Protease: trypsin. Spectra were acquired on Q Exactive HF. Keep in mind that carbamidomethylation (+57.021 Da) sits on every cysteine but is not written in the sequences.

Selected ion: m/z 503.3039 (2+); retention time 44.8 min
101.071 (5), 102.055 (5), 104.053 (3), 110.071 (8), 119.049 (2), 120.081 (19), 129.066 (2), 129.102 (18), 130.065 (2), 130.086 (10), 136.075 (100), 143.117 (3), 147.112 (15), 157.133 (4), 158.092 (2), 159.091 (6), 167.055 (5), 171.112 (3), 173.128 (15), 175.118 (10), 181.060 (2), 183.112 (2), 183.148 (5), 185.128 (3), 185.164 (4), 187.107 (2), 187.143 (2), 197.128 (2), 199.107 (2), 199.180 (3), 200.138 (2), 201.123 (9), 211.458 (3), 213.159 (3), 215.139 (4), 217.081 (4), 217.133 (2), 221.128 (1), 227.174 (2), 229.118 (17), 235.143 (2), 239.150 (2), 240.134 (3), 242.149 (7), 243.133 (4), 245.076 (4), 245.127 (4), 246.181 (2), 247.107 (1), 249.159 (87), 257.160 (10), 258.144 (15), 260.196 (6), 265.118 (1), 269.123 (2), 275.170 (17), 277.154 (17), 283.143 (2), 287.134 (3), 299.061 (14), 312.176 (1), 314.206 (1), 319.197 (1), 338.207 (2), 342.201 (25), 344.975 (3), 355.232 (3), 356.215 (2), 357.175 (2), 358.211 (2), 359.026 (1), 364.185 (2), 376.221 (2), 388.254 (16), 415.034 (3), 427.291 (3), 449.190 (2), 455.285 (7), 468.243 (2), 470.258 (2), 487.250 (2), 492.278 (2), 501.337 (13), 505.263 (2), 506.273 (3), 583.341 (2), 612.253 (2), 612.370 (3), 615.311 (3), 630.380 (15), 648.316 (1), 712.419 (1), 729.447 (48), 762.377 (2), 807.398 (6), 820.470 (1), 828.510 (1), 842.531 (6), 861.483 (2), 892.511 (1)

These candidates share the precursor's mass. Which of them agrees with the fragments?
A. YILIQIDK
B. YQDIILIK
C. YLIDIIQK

Candidate C: YLIDIIQK. Matched b and y ion counts: 4 for A, 3 for B and 8 for C.

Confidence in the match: 0.99
Peak labels: 136.075: immonium Y | 249.159: a2 | 729.447: y6 | 342.201: int(LID) | 129.102: y1-H2O | 275.170: y2 | 277.154: b2 | 229.118: int(ID) | 388.254: y3 | 147.112: y1 | 258.144: y2-NH3 | 501.337: y4 | 130.086: y1-NH3 | 257.160: y2-H2O | 201.123: int(ID-CO) | 455.285: int(LIDI) | 842.531: y7 | 101.071: immonium Q | 199.180: int(LI-CO) | 355.232: int(IIQ) | 227.174: int(LI) | 487.250: b4-H2O | 505.263: b4 | 712.419: y6-NH3
Probably mixed in: VAADLIDMR/2 at m/z 502.26, with 171.112: b2 | 175.118: y1 | 242.149: b3 | 357.175: b4 | 470.258: b5 | 583.341: b6 | 762.377: y6